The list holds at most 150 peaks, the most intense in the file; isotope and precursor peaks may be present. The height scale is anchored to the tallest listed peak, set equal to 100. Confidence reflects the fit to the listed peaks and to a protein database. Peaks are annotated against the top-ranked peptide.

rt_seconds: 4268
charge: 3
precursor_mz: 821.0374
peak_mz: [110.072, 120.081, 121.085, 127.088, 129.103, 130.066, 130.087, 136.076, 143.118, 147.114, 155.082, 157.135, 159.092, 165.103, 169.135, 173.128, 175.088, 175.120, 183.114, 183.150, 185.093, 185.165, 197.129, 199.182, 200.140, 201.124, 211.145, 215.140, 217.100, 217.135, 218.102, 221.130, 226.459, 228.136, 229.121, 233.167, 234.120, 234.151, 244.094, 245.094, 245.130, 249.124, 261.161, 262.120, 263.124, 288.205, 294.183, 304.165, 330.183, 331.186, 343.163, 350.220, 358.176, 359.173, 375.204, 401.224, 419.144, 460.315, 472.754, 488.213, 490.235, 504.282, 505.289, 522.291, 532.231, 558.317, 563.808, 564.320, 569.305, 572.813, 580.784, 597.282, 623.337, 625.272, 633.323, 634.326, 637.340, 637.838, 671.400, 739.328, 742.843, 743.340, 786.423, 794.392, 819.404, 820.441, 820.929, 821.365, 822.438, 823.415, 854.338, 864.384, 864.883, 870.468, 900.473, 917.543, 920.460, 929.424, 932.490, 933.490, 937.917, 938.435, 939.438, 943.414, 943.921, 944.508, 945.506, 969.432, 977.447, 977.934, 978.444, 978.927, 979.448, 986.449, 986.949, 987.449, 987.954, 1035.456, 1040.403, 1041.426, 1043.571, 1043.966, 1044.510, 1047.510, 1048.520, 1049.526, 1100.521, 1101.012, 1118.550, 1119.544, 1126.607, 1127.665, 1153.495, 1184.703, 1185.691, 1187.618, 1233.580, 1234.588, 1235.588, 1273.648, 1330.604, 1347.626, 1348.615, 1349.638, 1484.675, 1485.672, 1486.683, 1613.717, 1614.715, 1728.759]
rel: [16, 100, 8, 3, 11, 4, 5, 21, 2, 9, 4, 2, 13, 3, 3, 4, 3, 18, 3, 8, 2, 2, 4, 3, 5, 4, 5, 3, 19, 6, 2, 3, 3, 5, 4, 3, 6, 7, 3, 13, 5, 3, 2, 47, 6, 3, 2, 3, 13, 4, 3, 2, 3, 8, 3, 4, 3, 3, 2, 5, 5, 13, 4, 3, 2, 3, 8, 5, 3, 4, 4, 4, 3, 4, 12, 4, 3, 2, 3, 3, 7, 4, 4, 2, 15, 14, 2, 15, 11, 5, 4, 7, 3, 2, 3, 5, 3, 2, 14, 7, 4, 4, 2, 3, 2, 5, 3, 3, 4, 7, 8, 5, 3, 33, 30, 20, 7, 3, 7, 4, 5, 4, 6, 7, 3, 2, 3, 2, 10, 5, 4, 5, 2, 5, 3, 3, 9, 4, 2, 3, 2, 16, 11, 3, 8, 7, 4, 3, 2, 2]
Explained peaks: 175.12: y1 +R | 304.17: y2 +E | 504.28: y4 +SL | 633.32: y5 +E | 819.40: y6 +W | 932.49: y7 +L | 1047.51: y8 +D | 1118.55: y9 +A | 1233.58: y10 +D | 1347.63: y11 +N | 1484.68: y12 +H | 742.84: y12++ | 1613.72: y13 +E | 864.38: y14++ +N | 937.92: y15++ +F | 986.45: y16++ +P | 1043.97: y17++ +D | 1100.52: y18++ +L | 262.12: b2 +FN | 375.20: b3 +L | 490.24: b4 +D | 977.45: b8 | 1330.60: y11-NH3 | 929.42: y15-NH3++ | 977.93: y16-NH3++ | 1035.46: y17-NH3++ | 245.09: b2-NH3 | 358.18: b3-NH3 | 234.12: a2 | 173.13: internal-SL-CO | 183.11: internal-SL-H2O | 200.14: internal-NL-CO | 201.12: internal-SL | 217.14: internal-PF-CO | 228.14: internal-NL | 229.12: internal-LD | 244.09: internal-NE | 245.13: internal-PF | 343.16: internal-NLD | 359.17: internal-PFN | 488.21: internal-PFNE | 625.27: internal-PFNEH | 110.07: Imm-H | 120.08: Imm-F | 159.09: Imm-W | 121.09: Imm-F M+1 | 263.12: b2 M+1 | 505.29: y4 M+1 | 634.33: y5 M+1 | 743.34: y12++ M+1 | 864.88: y14++ M+1 | 933.49: y7 M+1 | 986.95: y16++ M+1 | 987.45: y16++ M+2 | 987.95: y16++ M+3 | 1048.52: y8 M+1 | 1049.53: y8 M+2 | 1119.54: y9 M+1 | 1234.59: y10 M+1 | 1235.59: y10 M+2 | 1485.67: y12 M+1 | 1486.68: y12 M+2 | 1614.72: y13 M+1
Call: FNLDPFNEHNDADLWESLER, 99%
Modifications: none; Formula: C109H153N29O37; Theoretical neutral mass: 2460.0982 Da; Precursor error: -3.2 ppm; Share of listed intensity explained: 60%; Backbone bonds with an ion: 17 of 19; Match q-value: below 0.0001; Measured neutral mass: 2460.090 Da; Residues whose order the peaks leave open: F1-N2, S17-L18

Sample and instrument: Cleaved with trypsin. Fragmentation | HCD.